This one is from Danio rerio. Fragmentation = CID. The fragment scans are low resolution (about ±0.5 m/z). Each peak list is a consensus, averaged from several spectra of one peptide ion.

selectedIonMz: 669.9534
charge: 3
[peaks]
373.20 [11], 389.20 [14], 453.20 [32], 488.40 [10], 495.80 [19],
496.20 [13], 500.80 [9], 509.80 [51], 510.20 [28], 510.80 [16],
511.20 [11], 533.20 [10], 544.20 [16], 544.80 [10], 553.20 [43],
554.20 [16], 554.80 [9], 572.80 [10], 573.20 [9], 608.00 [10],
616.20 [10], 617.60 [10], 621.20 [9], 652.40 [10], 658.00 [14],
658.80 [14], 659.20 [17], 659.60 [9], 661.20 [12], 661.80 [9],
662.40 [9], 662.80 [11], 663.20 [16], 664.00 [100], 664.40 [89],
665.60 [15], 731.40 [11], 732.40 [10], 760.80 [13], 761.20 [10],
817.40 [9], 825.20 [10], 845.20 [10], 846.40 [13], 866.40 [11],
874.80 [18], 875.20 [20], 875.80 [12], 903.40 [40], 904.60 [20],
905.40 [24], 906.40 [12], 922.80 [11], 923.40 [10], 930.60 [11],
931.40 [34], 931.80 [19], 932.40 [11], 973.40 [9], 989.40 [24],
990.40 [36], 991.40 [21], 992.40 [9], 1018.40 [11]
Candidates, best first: {"C[Carbamidomethyl]PDC[Carbamidomethyl]PM[Oxidation]QLSGDNEEVLK": "99%"}
Modifications: carbamidomethylation on C1, carbamidomethylation on C4 and oxidation on M6
Explained intensity: 47%
Order taken from the database: C1-D3, P5-M6, N12-E13, E14-V15
What each peak is: 664.00 [parent-18^3+]; 509.80 [b(8)^2+]; 553.20 [b(9)^2+]; 903.40 [y(8)]; 990.40 [y(9)]; 931.40 [b(16)^2+]; 453.20 [b(7)^2+]; 905.40 [b(7)]; 991.40 [y(9) M+1]; 904.60 [y(8) M+1]; 495.80 [y(9)^2+]; 874.80 [b(15)^2+]; 760.80 [b(13)^2+]; 846.40 [y(7)]; 906.40 [b(7) M+1]; 1018.40 [b(8)]; 731.40 [y(6)]; 373.20 [b(3)]; 488.40 [y(4)]; 533.20 [b(4)]; 616.20 [y(11)^2+]